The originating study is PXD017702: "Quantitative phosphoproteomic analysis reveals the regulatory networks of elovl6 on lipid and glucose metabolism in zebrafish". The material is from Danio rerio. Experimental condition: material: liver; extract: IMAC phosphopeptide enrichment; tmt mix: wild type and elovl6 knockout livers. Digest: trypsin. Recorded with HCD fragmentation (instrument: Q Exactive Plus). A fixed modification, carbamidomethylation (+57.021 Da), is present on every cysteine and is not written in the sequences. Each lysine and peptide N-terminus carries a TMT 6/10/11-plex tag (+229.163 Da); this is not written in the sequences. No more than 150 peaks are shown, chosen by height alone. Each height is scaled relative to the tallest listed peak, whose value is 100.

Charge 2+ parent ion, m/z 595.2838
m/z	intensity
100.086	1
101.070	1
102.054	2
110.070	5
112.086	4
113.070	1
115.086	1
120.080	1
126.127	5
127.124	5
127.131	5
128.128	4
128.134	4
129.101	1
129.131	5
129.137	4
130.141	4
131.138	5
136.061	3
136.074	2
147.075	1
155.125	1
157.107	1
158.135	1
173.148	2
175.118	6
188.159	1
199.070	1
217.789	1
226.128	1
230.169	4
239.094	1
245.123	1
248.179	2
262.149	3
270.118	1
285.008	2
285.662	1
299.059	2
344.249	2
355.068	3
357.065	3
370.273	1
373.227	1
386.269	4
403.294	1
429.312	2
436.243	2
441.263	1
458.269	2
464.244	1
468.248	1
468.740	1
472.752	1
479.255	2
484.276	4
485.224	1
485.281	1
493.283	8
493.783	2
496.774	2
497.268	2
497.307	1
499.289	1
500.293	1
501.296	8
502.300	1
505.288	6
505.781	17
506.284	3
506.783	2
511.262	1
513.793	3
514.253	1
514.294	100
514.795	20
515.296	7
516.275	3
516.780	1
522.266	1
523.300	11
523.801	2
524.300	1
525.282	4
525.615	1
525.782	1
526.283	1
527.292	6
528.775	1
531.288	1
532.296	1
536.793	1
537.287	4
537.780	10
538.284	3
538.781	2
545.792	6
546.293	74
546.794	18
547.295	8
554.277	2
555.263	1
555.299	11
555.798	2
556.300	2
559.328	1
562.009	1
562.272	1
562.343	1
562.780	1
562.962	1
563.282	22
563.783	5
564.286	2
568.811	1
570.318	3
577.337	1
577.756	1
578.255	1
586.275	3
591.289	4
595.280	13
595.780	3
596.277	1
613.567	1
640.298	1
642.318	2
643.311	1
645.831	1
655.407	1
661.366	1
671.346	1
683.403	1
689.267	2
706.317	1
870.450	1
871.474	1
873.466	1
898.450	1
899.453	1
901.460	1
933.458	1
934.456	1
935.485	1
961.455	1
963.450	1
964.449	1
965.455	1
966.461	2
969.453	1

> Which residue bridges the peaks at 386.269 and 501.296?
Measured gap 115.027 versus residue mass 115.027: a match to aspartate (D).

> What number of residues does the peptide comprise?
Residue count: 7.

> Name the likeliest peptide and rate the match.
{"RDS[Phospho]LM[Oxidation]SR": "very strong"}

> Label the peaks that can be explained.
y1 = 175.12, y2 = 262.15, y4 = 522.27, y5 = 689.27, b1 = 386.27, b2 = 501.30, y1-H2O = 157.11, y2-NH3 = 245.12, y4-CH4SO = 458.27, y5-H3PO4 = 591.29, y6-H3PO4 = 706.32, b3-H3PO4 = 570.32, b4-H3PO4 = 683.40, a3 = 640.30, prec-H3PO4++ = 546.29, prec-CH4SO++ = 563.28, prec-H2O++ = 586.28, prec++ = 595.28, immonium R-NH3 = 112.09, tag ion = 230.17, reporter ion = 126.13, reporter ion = 127.12, reporter ion = 127.13, reporter ion = 128.13, reporter ion = 128.13, reporter ion = 129.13, reporter ion = 129.14, reporter ion = 130.14, reporter ion = 131.14, b2 M+1 = 502.30, prec-H3PO4++ M+1 = 546.79, prec-H3PO4++ M+2 = 547.30, prec-CH4SO++ M+1 = 563.78, prec-CH4SO++ M+2 = 564.29, prec++ M+1 = 595.78, prec++ M+2 = 596.28

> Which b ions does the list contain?
b1 and b2.